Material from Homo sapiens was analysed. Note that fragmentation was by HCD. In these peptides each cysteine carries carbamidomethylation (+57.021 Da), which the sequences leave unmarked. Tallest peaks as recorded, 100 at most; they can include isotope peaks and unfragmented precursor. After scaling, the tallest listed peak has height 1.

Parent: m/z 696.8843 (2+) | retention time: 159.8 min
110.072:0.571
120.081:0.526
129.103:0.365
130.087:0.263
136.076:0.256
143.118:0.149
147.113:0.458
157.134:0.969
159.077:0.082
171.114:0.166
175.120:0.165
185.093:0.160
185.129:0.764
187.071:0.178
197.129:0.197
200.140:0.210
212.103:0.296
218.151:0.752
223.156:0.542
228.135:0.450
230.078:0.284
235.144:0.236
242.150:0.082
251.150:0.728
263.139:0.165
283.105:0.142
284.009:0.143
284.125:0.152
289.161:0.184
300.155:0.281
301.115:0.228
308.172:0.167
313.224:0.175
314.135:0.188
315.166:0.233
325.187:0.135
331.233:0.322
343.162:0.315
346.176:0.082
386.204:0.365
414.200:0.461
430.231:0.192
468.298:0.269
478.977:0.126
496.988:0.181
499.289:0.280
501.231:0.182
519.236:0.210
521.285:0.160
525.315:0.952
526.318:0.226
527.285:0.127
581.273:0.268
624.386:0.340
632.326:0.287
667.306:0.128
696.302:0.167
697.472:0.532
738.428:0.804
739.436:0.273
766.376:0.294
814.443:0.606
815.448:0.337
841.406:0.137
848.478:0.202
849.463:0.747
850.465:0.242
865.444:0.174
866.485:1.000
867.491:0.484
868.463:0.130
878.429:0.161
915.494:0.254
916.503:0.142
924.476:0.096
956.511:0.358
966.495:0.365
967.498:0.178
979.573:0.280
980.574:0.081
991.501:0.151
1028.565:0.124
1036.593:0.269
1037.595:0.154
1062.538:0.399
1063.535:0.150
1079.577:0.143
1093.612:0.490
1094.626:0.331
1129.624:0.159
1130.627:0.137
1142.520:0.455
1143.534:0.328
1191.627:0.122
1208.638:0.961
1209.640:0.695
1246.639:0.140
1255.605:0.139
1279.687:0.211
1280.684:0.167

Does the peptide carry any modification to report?
Negative.

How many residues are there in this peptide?
14 residues in total.

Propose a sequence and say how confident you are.
IADGGIQNVGHIAK
ID confidence: 99%

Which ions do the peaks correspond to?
{"110.072": "H immonium", "129.103": "y1-H2O", "130.087": "y1-NH3", "143.118": "int. GI-CO", "147.113": "y1", "157.134": "a2", "159.077": "int. AD-CO", "171.114": "int. GI", "185.129": "b2", "187.071": "int. AD", "200.140": "y2-H2O", "218.151": "y2", "223.156": "int. HI-CO", "228.135": "int. GGI", "230.078": "int. DGG", "242.150": "int. IQ", "251.150": "int. HI", "300.155": "b3", "301.115": "int. ADGG", "308.172": "int. GHI", "313.224": "y3-H2O", "331.233": "y3", "343.162": "int. DGGI", "386.204": "a5", "414.200": "b5", "468.298": "y4", "499.289": "a6", "525.315": "y5", "526.318": "y5 isotope", "527.285": "b6", "624.386": "y6", "738.428": "y7", "739.436": "y7 isotope", "849.463": "y8-NH3", "850.465": "y8-NH3 isotope", "866.485": "y8", "867.491": "y8 isotope", "868.463": "b9", "979.573": "y9", "980.574": "y9 isotope", "1036.593": "y10", "1037.595": "y10 isotope", "1062.538": "b11", "1063.535": "b11 isotope", "1093.612": "y11", "1191.627": "y12-NH3", "1208.638": "y12", "1209.640": "y12 isotope", "1246.639": "b13", "1279.687": "y13", "1280.684": "y13 isotope"}

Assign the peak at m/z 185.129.
m/z 185.129 = b2; the first 2 residues (IA), charge 1+.

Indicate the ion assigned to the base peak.
It is y8 at m/z 866.485: the last 8 residues (QNVGHIAK), charge 1+.